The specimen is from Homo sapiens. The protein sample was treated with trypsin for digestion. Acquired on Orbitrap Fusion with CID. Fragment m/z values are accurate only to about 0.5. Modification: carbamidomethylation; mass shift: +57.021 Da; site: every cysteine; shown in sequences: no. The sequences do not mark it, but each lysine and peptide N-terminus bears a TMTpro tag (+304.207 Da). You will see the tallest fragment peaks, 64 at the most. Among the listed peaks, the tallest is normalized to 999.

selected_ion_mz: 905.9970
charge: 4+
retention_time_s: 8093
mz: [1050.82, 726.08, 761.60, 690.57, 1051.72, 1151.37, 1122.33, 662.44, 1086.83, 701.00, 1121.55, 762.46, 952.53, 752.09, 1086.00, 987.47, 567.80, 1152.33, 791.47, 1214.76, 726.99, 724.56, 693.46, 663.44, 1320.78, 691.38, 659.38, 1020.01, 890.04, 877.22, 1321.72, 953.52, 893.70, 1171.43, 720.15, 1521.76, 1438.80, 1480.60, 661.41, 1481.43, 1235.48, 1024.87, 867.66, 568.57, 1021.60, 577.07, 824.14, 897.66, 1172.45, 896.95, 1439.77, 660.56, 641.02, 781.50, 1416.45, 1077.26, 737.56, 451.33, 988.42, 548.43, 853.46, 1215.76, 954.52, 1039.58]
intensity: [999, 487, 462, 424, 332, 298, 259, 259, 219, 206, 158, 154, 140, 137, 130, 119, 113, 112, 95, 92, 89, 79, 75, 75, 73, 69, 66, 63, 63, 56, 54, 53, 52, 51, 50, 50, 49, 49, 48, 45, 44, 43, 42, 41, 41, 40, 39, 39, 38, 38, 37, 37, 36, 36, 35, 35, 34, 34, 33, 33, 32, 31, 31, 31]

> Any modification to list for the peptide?
Negative.

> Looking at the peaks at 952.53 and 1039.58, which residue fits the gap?
A residue mass of 87.03, that of serine (S), matches the observed gap of 87.05.

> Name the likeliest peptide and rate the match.
DFGSAAVSLQVAAPYSKPSMTLEPNK, secure, 99%

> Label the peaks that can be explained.
451.33 y1
548.43 y2-NH3
662.44 y3
663.44 y3 isotope
690.57 b11++
693.46 b4-H2O
701.00 y13+++
726.08 b12++
761.60 b13++
791.47 y4
853.46 b6
877.22 y10++
952.53 b7
953.52 b7 isotope
1021.60 b8-H2O
1039.58 b8
1050.82 y13++
1086.00 y14++
1121.55 y15++
1151.37 b17++
1171.43 y16++
1320.78 y9
1321.72 y9 isotope
1521.76 b13

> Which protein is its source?
CD276 antigen (CD276, Q5ZPR3), residues 128 to 153.

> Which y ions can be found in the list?
y1, y3, y4, y9, y10, y13, y14, y15 and y16.